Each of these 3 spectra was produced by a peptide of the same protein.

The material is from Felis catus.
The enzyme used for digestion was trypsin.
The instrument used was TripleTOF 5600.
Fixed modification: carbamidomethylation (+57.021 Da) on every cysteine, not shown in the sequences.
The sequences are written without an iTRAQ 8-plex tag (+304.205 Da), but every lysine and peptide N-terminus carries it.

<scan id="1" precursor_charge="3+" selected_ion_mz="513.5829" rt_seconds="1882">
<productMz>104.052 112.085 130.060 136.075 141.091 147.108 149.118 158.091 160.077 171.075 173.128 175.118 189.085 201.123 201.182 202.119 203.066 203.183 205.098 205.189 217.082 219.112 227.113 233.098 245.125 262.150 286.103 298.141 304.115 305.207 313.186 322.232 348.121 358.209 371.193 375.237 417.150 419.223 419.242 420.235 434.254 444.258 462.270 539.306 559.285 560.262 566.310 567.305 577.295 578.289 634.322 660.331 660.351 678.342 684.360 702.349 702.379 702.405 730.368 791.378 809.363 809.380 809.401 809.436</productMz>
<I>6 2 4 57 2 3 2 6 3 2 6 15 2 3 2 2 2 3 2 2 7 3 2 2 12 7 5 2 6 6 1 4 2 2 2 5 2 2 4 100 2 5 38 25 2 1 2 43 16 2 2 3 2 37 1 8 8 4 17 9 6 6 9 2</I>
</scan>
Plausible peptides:
- DFYMTDSISR 99%
Assigned peaks: 104.052: M immonium; 112.085: R-NH3 immonium; 136.075: Y immonium; 158.091: y1-NH3; 173.128: int. SI-CO; 175.118: y1; 189.085: int. TD-CO; 201.123: int. SI; 203.066: int. DS; 217.082: int. TD; 245.125: y2-NH3; 262.150: y2; 286.103: int. TDS-H2O; 304.115: int. TDS; 348.121: int. MTD; 358.209: y3-NH3; 375.237: y3; 420.235: b1; 444.258: y4-H2O; 462.270: y4; 539.306: a2; 559.285: y5-H2O; 560.262: y9^2; 567.305: b2; 577.295: y5; 660.331: y6-H2O; 678.342: y6; 702.379: a3; 730.368: b3; 791.378: y7-H2O; 809.380: y7

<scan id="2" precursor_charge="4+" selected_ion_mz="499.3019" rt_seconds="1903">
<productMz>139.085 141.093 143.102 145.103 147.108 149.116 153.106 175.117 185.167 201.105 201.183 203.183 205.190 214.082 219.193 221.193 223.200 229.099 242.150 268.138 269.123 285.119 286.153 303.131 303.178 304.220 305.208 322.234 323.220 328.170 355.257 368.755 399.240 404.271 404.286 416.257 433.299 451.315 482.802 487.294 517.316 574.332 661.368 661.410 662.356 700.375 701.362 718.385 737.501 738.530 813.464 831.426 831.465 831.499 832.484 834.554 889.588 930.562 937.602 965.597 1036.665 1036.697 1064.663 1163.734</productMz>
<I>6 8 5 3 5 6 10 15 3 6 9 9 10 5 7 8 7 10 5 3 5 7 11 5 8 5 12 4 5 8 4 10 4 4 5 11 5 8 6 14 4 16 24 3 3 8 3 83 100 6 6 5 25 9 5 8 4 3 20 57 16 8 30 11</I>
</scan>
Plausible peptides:
- KPMVVLGSSALQR 99%
Assigned peaks: 175.117: y1; 201.105: int. PM-CO; 229.099: int. PM; 242.150: int. LQ; 286.153: y2-NH3; 303.178: y2; 305.208: whole tag; 399.240: y3-NH3; 416.257: y3; 487.294: y4; 574.332: y5; 661.368: y6; 700.375: y7-H2O; 701.362: y7-NH3; 718.385: y7; 737.501: b1; 813.464: y8-H2O; 831.465: y8; 834.554: b2; 937.602: a3; 965.597: b3; 1036.665: a4; 1064.663: b4; 1163.734: b5

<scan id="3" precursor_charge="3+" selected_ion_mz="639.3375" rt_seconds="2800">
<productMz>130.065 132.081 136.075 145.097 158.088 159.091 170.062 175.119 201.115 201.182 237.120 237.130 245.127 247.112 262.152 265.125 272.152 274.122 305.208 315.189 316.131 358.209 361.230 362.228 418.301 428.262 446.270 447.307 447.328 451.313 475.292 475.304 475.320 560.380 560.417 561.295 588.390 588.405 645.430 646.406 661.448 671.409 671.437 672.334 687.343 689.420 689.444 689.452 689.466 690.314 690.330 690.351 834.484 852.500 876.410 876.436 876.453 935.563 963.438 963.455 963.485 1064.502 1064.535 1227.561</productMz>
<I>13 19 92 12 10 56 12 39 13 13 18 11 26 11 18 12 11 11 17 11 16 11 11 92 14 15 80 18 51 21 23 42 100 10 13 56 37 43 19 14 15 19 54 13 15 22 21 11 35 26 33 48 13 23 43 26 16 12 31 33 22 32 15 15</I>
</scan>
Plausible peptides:
- GLLTYTSWEDALSR 99%
Assigned peaks: 136.075: Y immonium; 159.091: W immonium; 175.119: y1; 245.127: y2-NH3; 262.152: y2; 272.152: y5-H2O^2; 316.131: int. WE; 358.209: y3-NH3; 362.228: b1; 428.262: y4-H2O; 446.270: y4; 447.328: a2; 475.320: b2; 560.417: a3; 561.295: y5; 588.405: b3; 671.437: b4-H2O; 672.334: y6-H2O; 689.452: b4; 690.351: y6; 852.500: b5; 876.410: y7; 935.563: b6-H2O; 963.455: y8; 1064.502: y9; 1227.561: y10

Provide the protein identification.
NADH-ubiquinone oxidoreductase 75 kDa subunit, mitochondrial (NDUFS1, A0ABI7ZB33).

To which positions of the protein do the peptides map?
GLLTYTSWEDALSR (276-289), KPMVVLGSSALQR (435-447), DFYMTDSISR (657-666).

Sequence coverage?
Residue count: 37 covered of 691 total (5%).